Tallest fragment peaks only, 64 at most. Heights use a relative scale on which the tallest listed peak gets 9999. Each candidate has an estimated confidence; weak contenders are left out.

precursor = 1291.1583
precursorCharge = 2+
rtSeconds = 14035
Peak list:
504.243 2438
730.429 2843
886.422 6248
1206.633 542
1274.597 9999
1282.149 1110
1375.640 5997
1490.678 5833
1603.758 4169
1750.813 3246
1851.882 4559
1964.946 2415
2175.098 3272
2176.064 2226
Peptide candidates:
* FKMPILTFIDTPGAYPGIDAEER [90%]
Modified residues: none
Elemental formula: C119H181N27O35S
Explained intensity: 95%
Organism: Pseudomonas putida
Observed mass: 2580.302 Da
Labelled peaks: 504.243 y4 | 730.429 b6 | 886.422 y8 | 1274.597 y12 | 1282.149 precursor-H2O++ | 1375.640 y13 | 1490.678 y14 | 1603.758 y15 | 1750.813 y16 | 1851.882 y17 | 1964.946 y18 | 2175.098 y20

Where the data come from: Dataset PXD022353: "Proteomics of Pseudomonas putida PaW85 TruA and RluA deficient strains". The sample is from Pseudomonas putida KT2440. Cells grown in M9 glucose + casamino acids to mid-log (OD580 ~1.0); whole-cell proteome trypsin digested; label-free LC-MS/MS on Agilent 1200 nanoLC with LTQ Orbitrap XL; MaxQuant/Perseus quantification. Experimental condition: strain: PaW85 (KT2440 isogenic); material: whole cells; genotype: truA deletion; medium: M9 glucose + casamino acids; time: mid-log phase. Cleavage enzyme: trypsin. These spectra were measured on LTQ Orbitrap XL.